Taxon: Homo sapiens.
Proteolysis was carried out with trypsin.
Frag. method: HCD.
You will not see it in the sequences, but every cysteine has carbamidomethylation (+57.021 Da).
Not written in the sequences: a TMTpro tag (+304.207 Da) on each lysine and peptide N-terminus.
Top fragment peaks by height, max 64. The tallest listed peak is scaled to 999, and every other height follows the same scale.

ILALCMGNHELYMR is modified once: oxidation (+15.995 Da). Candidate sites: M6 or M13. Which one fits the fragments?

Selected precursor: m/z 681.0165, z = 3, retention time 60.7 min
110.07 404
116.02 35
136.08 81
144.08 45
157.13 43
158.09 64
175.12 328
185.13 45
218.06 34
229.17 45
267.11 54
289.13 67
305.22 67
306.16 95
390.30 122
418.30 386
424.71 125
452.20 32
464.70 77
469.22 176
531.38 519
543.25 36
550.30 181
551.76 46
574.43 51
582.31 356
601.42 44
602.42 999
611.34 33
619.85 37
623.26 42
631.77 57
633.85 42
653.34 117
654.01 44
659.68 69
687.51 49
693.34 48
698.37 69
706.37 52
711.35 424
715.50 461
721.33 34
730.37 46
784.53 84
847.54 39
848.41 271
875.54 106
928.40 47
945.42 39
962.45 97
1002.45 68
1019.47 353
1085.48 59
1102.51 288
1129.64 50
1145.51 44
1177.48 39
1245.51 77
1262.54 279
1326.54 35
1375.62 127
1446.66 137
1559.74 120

Supporting ion data: y4 at 582.31, y5 at 711.35 and y8 at 1019.47. Fit: M6, not M13. Result: site M6, ILALCM(ox)GNHELYMR.

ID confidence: 99%
Peak assignments: {"b3": 602.42, "b2": 531.38, "b4": 715.50, "y5": 711.35, "immonium H": 110.07, "b1": 418.30, "y4": 582.31, "y8": 1019.47, "y1": 175.12, "y9-CH4SO": 1102.51, "y10-CH4SO": 1262.54, "y6": 848.41, "y3": 469.22, "y12-CH4SO": 1446.66, "y11-CH4SO": 1375.62, "y6++": 424.71, "a1": 390.30, "y13-CH4SO": 1559.74, "b5": 875.54, "y7": 962.45, "y2": 306.16, "immonium Y": 136.08, "prec-CH4SO+++": 659.68, "y8-NH3": 1002.45, "y2-NH3": 289.13, "cleaved tag": 305.22, "y1-NH3": 158.09, "int(HE)": 267.11, "a3": 574.43, "b8-CH4SO": 1129.64, "a4": 687.51, "y5-H2O": 693.34, "b10++": 730.37, "int(LA)": 185.13, "int(LA-CO)": 157.13, "y7-NH3": 945.42, "a5": 847.54, "y10": 1326.54, "y3-NH3": 452.20}